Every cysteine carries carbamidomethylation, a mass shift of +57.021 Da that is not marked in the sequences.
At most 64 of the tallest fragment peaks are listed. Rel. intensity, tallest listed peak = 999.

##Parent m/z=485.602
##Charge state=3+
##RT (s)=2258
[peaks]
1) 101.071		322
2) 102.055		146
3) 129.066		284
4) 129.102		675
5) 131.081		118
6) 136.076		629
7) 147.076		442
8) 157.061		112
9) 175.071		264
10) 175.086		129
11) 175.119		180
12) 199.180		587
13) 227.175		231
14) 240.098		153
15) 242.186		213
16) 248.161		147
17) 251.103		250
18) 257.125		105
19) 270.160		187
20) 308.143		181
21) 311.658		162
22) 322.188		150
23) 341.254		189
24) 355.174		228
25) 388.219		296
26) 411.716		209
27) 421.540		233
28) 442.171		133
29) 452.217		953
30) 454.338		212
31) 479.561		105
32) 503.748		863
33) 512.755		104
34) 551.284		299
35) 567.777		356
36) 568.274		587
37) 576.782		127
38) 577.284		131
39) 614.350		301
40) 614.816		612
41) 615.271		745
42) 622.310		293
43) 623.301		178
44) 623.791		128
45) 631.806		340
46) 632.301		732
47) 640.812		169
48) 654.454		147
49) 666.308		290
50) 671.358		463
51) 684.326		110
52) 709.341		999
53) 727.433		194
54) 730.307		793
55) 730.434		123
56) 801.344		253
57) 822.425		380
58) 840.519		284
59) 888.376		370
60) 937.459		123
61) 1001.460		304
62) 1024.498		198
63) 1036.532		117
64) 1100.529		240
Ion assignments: 248.161 is y2, 452.217 is y4, 308.143 is y5²⁺, 730.307 is y6, 801.344 is y7, 888.376 is y8, 1001.460 is y9, 1100.529 is y10, 614.816 is y11²⁺, 671.358 is y12²⁺, 227.175 is b2, 454.338 is b4, 654.454 is b6, 840.519 is b8, 129.102 is y1-H2O, 388.219 is y4-CH4SO, 551.284 is y5-CH4SO, 666.308 is y6-CH4SO, 937.459 is y9-CH4SO, 1036.532 is y10-CH4SO, 199.180 is a2, 341.254 is internal LKV, 136.076 is Y immonium
Putative peptide: ILKVLSADYGM(+15.99)TK (confidence 99%)
Modifications: oxidation on M11
Chemical formula: C65H111N15O20S
Source protein: Condensin complex subunit 1 (dpy-28, Q9U2M1)
Residues: 276-288
Precursor neutral mass: 1453.784 Da

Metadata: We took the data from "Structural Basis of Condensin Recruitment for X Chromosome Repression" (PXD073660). The specimen is from Caenorhabditis elegans. Sample details: treatment: BS3 cross-linking; dose: 0.5 mM BS3; extract: in-gel trypsin digest of cross-linked bands. Cleaved with trypsin. MS instrument: Orbitrap Ascend.